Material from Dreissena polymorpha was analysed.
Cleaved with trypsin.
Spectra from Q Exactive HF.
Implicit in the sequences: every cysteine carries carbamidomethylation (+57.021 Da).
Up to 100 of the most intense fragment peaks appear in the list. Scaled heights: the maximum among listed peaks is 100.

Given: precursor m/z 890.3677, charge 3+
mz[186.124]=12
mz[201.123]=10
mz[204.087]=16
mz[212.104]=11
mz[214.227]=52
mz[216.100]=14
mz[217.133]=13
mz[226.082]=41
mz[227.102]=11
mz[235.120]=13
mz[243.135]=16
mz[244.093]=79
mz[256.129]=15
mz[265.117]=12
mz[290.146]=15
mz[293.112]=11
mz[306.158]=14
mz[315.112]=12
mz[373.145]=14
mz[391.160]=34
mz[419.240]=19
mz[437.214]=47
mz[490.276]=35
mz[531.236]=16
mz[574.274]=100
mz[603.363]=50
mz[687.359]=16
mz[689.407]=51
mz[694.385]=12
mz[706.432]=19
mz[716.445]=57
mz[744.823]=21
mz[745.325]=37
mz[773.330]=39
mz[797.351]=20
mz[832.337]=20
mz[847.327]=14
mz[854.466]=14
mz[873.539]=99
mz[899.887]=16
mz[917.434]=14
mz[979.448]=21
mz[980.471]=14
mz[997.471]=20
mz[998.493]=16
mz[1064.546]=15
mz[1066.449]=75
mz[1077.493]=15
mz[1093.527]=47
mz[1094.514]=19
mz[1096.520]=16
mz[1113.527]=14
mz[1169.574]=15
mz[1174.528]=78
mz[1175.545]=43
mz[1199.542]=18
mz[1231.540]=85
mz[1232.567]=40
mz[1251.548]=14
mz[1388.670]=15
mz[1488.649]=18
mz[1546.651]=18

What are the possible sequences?
* ENFWEMGETGPCGPCTEIHFDR - 0.99

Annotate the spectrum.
[(216.100, "a2"), (226.082, "b2-18"), (244.093, "b2"), (256.129, "int TGP"), (290.146, "y2"), (315.112, "int GPC"), (373.145, "b3-18"), (391.160, "b3"), (437.214, "y3"), (574.274, "y4"), (687.359, "y5"), (744.823, "y12(2+)"), (745.325, "y12(2+) isotope"), (773.330, "y13(2+)"), (917.434, "y7"), (1077.493, "y8"), (1174.528, "y9"), (1231.540, "y10"), (1488.649, "y12")]

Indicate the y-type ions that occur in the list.
y2, y3, y4, y5, y7, y8, y9, y10, y12 and y13.

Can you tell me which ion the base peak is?
Ion: y4. m/z: 574.274. Corresponds to the last 4 residues (HFDR), charge 1+.

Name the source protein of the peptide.
Alanine--tRNA ligase (DPMN_169393, A0A9D4DV47), residues 13 to 34.

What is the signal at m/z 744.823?
For m/z 744.823, the assignment is y12(2+): the last 12 residues (PCGPCTEIHFDR), charge 2+.